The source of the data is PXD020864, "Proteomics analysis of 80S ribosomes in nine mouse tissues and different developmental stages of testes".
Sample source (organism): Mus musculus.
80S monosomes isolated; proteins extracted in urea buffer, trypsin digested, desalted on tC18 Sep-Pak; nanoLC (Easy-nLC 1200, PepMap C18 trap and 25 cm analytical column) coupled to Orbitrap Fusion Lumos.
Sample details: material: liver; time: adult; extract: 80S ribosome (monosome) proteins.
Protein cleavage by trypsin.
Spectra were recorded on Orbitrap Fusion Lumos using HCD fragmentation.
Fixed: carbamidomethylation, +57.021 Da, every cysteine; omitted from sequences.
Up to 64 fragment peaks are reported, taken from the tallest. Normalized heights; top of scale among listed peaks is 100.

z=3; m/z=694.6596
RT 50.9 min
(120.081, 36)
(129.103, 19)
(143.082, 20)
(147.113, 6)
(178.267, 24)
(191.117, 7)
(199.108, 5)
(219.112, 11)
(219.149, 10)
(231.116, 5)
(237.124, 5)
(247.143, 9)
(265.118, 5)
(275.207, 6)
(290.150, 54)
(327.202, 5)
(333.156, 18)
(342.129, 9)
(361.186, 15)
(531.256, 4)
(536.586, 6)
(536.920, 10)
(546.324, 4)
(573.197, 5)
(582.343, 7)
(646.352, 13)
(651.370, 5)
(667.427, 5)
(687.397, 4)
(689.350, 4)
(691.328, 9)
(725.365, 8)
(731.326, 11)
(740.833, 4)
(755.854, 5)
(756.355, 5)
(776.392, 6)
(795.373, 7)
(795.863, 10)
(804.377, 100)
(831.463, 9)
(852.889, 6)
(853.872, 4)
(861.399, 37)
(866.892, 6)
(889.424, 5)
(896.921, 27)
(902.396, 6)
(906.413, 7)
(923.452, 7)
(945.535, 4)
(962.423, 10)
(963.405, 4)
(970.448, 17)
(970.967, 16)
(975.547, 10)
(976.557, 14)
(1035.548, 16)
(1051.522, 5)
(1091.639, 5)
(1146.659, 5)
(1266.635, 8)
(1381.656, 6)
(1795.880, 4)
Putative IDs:
1. [Carbamyl]-VFANPEDCAGFGKGENAKK (probable)
Mods: carbamylation on the N-terminus | Theoretical neutral mass: 2080.9636 Da | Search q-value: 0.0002 | Taxon: Mus musculus | Precursor neutral mass: 2080.957 Da | Residues the ladder does not order: C8-A9, G10-F11, G12-K13, G14-A17
Assigned peaks:
- y1, 147.113
- y2, 275.207
- y6, 646.352
- y8, 831.463
- y10, 1035.548
- y12, 1266.635
- y13, 1381.656
- y13++, 691.328
- y14++, 755.854
- y15++, 804.377
- y16++, 861.399
- y17++, 896.921
- y18++, 970.448
- b1, 143.082
- b2, 290.150
- b3, 361.186
- y1-H2O, 129.103
- y15-H2O++, 795.373
- y15-NH3++, 795.863
- y16-NH3++, 852.889
- internal FA-CO, 191.117
- internal FA, 219.112
- internal FAN, 333.156
- internal PED, 342.129
- internal PEDCA, 573.197
- imm(F), 120.081
- y14++ isotope, 756.355